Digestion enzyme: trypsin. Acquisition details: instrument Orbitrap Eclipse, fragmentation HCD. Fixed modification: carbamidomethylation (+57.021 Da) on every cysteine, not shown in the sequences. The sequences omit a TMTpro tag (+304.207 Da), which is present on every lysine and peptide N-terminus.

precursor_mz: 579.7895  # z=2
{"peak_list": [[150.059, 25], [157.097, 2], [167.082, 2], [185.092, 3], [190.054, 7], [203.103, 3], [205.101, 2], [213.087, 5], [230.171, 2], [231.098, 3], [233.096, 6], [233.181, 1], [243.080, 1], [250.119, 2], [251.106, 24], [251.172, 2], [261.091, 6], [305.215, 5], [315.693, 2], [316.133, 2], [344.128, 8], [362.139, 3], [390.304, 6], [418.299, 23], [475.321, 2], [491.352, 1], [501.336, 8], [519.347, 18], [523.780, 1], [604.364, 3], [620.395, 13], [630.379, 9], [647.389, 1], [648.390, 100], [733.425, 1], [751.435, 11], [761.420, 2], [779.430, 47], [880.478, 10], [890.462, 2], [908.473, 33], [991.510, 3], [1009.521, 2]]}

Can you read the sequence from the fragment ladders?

A neutral mass of 1157.564 Da follows from the precursor at m/z 579.7895 with charge 2+.

b series, reading in from the N-terminus, initial value a proton (1.007):
b1 418.299: +417.292 = L/I with the terminal +304.21
b2 519.347: +101.048 = T
b3 648.390: +129.043 = E
b4 779.430: +131.040 = M
b5 908.473: +129.043 = E
b6 1009.521: +101.048 = T
Interval from the last b ion to the full peptide (MH+ less H2O): 131.04 = M

Match = LTEMETM, mass (calc.) = 1157.563 Da. The masses do not tell L from I, so that choice is not read from the ladders.

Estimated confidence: secure
Peaks accounted for:
y1	150.059
y2	251.106
b1	418.299
b2	519.347
b3	648.390
b4	779.430
b5	908.473
b6	1009.521
y2-18	233.096
y3-18	362.139
b2-18	501.336
b3-18	630.379
b4-18	761.420
b5-18	890.462
b6-18	991.510
a1	390.304
a2	491.352
a3	620.395
a4	751.435
a5	880.478
internal TE-28	203.103
internal TE-18	213.087
internal TE	231.098
internal EM-18	243.080
internal EM	261.091
whole tag	305.215